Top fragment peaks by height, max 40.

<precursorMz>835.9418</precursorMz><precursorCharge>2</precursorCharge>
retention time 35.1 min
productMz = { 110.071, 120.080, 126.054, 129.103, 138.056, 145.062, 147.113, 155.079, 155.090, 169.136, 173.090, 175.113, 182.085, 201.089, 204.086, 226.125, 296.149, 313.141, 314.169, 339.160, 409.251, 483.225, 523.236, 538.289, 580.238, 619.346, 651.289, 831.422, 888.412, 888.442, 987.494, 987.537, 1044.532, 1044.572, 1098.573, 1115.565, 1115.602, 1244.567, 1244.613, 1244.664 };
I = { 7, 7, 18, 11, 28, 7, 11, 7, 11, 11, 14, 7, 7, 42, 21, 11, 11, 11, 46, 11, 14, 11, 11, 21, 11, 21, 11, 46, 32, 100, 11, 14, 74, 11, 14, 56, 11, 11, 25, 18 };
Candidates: {"EALLEAGVGPDNGVTTK": 0.99}
Modifications: none
Molecular formula: C71H119N19O27
Order not fixed by the main ion series: E1-A2, P10-D11, N12-T16
Identified fragments: 147.113 -> y1, 619.346 -> y6, 831.422 -> y8, 888.442 -> y9, 987.494 -> y10, 1044.532 -> y11, 1115.565 -> y12, 1244.613 -> y13, 201.089 -> b2, 314.169 -> b3, 129.103 -> y1-18, 409.251 -> b4-18, 538.289 -> b5-18, 173.090 -> a2

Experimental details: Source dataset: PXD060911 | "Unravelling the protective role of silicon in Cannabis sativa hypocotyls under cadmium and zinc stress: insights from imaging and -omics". Source organism: Cannabis sativa. The study asks how cadmium and zinc stress affect bast fibre formation in young hemp hypocotyls, and whether silicon protects against them. Plants were grown as control, silicon alone, cadmium, cadmium plus silicon, zinc, and zinc plus silicon, with 4 biological replicates each. Hypocotyl cell wall proteins were extracted in fractions and analysed by proteomics alongside microscopy. Proteolysis was carried out with trypsin. Which instrument and fragmentation? TripleTOF 6600 and CID.